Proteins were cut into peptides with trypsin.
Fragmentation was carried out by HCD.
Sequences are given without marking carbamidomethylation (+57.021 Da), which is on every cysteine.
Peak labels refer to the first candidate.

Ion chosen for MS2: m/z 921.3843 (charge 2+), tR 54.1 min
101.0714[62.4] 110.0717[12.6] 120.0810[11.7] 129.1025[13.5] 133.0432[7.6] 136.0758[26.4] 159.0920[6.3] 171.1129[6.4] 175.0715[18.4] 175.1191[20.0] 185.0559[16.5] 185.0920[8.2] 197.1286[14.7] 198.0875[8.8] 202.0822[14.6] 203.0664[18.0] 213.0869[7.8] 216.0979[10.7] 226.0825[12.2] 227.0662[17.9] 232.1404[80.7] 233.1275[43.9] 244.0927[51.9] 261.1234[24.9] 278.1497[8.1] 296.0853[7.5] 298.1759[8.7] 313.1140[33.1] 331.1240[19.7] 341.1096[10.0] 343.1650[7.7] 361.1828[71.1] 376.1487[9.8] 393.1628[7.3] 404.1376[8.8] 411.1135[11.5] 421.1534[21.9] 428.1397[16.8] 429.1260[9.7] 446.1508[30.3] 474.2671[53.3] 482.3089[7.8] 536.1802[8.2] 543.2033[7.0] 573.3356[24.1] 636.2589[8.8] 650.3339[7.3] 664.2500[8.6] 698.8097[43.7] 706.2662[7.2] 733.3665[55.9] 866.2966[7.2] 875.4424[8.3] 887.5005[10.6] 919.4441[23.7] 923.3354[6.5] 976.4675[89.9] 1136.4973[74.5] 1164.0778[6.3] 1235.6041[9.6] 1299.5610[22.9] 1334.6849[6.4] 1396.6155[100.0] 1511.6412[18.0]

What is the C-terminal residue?
Arginine [R].

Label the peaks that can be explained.
101.0714 immonium Q | 133.0432 immonium C(cam) | 136.0758 immonium Y | 159.0920 immonium W | 175.0715 a2 | 175.1191 y1 | 185.0559 b2-H2O | 185.0920 internal DP-CO | 198.0875 internal SQ-H2O | 203.0664 b2 | 213.0869 internal DP | 216.0979 internal SQ | 232.1404 y2 | 233.1275 internal PY-CO | 244.0927 internal QD | 261.1234 internal PY | 313.1140 b3-H2O | 331.1240 b3 | 361.1828 y3 | 376.1487 internal DPY | 404.1376 internal CGW | 421.1534 internal PYC | 428.1397 b4-H2O | 429.1260 b4-NH3 | 446.1508 b4 | 474.2671 y4 | 536.1802 internal DPYC | 543.2033 b5 | 573.3356 y5 | 664.2500 internal PYCGW | 698.8097 y11^2 | 706.2662 b6 | 733.3665 y6 | 866.2966 b7 | 919.4441 y7 | 976.4675 y8 | 1136.4973 y9 | 1299.5610 y10 | 1396.6155 y11 | 1511.6412 y12

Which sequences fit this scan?
DSQDPYCGWCVIEGR
P(correct): 0.99

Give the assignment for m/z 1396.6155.
The peak at m/z 1396.6155 belongs to y11, i.e. the last 11 residues (PYCGWCVIEGR), charge 1+.